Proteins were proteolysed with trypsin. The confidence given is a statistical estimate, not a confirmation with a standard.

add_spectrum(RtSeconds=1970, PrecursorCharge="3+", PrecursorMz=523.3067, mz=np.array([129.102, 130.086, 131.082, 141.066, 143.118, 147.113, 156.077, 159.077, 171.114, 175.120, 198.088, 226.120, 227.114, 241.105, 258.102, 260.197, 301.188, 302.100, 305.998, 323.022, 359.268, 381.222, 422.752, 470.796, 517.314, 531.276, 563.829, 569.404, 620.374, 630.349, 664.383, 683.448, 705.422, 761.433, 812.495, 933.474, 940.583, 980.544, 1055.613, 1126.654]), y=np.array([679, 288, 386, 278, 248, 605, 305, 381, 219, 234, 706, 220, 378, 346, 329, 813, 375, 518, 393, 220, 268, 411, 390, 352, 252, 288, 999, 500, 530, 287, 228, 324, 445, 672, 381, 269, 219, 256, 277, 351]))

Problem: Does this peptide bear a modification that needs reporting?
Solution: No, there is none to report.

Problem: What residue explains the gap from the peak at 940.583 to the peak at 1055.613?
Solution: Difference 115.030, in line with aspartate (D) (residue mass 115.027).

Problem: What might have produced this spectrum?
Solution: {"GTGLIADKENPLVLK": 0.99}

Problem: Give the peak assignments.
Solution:
  129.10 y1-H2O
  130.09 y1-NH3
  131.08 a2
  141.07 b2-H2O
  143.12 GL-CO internal
  147.11 y1
  159.08 b2
  171.11 GL internal
  198.09 b3-H2O
  260.20 y2
  359.27 y3
  470.80 y8++
  563.83 y10++
  569.40 y5
  620.37 y11++
  683.45 y6
  705.42 y13++
  812.50 y7
  940.58 y8
  1055.61 y9
  1126.65 y10

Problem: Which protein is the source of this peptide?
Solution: Dolichyl-diphosphooligosaccharide--protein glycosyltransferase 48 kDa subunit (Ost48, Q24319), residues 182 to 196.

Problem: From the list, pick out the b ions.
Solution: b2.